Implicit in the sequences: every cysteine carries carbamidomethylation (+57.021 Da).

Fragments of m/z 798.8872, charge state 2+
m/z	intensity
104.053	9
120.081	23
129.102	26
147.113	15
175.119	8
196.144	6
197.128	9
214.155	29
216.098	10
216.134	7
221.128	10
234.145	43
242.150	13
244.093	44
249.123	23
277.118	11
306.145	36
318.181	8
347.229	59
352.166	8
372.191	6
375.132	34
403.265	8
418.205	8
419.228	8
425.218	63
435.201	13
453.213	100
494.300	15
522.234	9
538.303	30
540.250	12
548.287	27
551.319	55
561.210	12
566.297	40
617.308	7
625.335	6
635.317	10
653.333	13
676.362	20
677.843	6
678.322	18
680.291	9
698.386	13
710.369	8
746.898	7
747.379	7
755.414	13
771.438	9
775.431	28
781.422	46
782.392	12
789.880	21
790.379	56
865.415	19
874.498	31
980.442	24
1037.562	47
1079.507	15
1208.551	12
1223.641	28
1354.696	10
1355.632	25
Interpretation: QIFEVDGKFDNER - 0.99
Formula: C70H105N19O24
Monoisotopic mass: 1595.7580 Da
Precursor error: +1.2 ppm
Matched intensity: 21%
Backbone bonds with an ion: 8 of 12
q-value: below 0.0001
Neutral mass: 1595.760 Da
Fragment annotation:
ion	m/z
immonium F	120.081
y1	175.119
a2	214.155
b2	242.150
b3-NH3	372.191
y3	418.205
y11²⁺	678.322
y5	680.291
parent-H2O²⁺	789.880
parent-NH3²⁺	790.379
y7	865.415
y8	980.442
y9	1079.507
y10	1208.551
y11	1355.632

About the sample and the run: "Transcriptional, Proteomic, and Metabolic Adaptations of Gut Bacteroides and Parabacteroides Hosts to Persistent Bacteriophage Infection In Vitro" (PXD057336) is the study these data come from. Proteins were subjected to digestion with trypsin. Instrument: Orbitrap Exploris 480 (fragmentation by HCD).